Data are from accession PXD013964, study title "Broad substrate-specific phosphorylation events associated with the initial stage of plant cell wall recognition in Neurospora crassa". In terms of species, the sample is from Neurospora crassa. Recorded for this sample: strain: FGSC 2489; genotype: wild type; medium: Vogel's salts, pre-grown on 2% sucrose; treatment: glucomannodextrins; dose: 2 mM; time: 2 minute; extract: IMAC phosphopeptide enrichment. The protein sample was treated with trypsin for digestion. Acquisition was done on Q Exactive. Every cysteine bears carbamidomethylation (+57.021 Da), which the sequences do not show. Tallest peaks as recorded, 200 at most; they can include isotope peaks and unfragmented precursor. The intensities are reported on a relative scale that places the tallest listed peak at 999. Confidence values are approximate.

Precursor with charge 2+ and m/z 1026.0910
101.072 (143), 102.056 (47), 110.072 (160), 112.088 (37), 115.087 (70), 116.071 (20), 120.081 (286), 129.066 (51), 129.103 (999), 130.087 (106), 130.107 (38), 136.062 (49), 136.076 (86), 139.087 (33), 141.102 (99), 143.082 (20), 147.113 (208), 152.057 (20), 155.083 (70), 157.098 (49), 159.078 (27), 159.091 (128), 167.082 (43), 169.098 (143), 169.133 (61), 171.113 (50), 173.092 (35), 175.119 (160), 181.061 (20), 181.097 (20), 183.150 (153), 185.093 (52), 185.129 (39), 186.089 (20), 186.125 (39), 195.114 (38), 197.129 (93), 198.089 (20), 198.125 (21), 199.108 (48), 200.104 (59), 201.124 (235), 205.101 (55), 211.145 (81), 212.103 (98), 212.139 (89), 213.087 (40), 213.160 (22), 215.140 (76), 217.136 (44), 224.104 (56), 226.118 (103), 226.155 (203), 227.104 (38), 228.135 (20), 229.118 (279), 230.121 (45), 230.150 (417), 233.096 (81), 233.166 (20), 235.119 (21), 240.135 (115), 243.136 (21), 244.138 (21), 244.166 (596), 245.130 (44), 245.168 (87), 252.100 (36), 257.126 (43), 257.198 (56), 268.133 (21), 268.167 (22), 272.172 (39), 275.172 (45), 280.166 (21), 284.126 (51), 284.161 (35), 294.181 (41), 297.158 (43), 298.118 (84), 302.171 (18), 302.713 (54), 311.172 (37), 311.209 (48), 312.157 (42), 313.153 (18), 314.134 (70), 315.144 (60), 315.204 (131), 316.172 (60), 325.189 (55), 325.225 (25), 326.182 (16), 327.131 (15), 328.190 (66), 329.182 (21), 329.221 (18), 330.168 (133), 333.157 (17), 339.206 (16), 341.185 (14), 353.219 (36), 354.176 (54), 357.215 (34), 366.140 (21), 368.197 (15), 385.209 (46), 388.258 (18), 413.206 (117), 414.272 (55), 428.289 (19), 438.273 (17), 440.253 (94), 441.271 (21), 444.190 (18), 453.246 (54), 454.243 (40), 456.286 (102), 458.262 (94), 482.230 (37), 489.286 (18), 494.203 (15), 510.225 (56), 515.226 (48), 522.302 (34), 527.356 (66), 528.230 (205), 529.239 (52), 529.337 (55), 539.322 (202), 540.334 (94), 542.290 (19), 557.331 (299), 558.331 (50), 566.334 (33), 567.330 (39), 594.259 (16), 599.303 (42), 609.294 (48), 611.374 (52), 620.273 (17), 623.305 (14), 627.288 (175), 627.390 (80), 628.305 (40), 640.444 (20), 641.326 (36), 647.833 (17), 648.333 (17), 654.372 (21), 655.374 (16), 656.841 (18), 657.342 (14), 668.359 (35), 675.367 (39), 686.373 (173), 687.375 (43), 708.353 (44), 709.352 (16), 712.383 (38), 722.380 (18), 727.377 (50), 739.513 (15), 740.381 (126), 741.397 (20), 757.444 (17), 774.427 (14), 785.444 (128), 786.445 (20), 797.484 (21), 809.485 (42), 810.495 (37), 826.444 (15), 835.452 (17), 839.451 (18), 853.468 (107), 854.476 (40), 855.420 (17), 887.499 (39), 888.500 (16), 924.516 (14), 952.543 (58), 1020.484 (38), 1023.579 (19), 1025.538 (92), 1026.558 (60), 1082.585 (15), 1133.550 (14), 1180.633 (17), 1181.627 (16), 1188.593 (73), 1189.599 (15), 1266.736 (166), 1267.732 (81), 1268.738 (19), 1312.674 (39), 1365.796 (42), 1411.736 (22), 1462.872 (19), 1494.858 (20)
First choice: DLTKVEVPTDVDVILVAPK
ID confidence: 0.90
Mass error: +5.5 ppm
Intensity explained: 44%
Backbone bonds with an ion: 13 of 18
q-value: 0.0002
Protein match: Ketol-acid reductoisomerase, mitochondrial (ilv-2, P38674)
Stretches of unproven order: D1-L2, P8-D12
Fragment annotation: 147.113 y1, 244.166 y2, 315.204 y3, 414.272 y4, 527.356 y5, 640.444 y6, 739.513 y7, 1266.736 y12, 1365.796 y13, 1494.858 y14, 229.118 b2, 330.168 b3, 458.262 b4, 557.331 b5, 686.373 b6, 785.444 b7, 1312.674 b12, 656.841 b12++, 1411.736 b13, 129.103 y1-H2O, 130.087 y1-NH3, 226.155 y2-H2O, 312.157 b3-H2O, 440.253 b4-H2O, 539.322 b5-H2O, 668.359 b6-H2O, 647.833 b12-H2O++, 201.124 a2, 302.171 a3, 529.337 a5, 757.444 a7, 268.167 int. VAP, 311.209 int. TKV-H2O, 314.134 int. PTD, 328.190 int. VEV, 329.221 int. TKV, 339.206 int. KVE-H2O, 357.215 int. KVE, 413.206 int. VPTD, 441.271 int. DVIL, 456.286 int. KVEV, 528.230 int. PTDVD, 102.056 Imm-E, 130.107 y1-H2O 13C, 230.121 b2 13C, 245.168 y2 13C, 558.331 b5 13C, 648.333 b12-H2O++ 13C, 657.342 b12++ 13C, 687.375 b6 13C, 786.445 b7 13C, 1267.732 y12 13C, 1268.738 y12 13C2